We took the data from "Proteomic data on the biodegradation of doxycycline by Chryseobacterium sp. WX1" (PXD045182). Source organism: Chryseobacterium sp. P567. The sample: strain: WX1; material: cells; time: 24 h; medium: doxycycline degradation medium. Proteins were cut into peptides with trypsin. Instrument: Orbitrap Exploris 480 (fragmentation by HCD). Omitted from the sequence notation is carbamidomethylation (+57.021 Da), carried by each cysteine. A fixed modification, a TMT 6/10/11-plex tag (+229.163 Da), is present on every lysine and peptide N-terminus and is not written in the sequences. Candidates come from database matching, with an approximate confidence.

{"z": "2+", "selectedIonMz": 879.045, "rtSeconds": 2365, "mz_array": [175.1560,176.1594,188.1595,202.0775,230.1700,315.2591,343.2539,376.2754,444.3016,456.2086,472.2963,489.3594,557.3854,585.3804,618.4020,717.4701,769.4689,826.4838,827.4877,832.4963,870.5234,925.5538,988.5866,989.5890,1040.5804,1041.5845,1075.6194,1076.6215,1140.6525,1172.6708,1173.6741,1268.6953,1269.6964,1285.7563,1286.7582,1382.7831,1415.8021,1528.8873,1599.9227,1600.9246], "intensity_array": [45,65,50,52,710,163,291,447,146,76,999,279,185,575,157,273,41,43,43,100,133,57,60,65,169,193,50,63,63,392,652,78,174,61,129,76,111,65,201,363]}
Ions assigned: intact tag 230.17; y1 376.28; y2 489.36; precursor-NH3 2+ 870.52
Ranked matches:
1. NMGPAGVTLVVIK, probability 0.60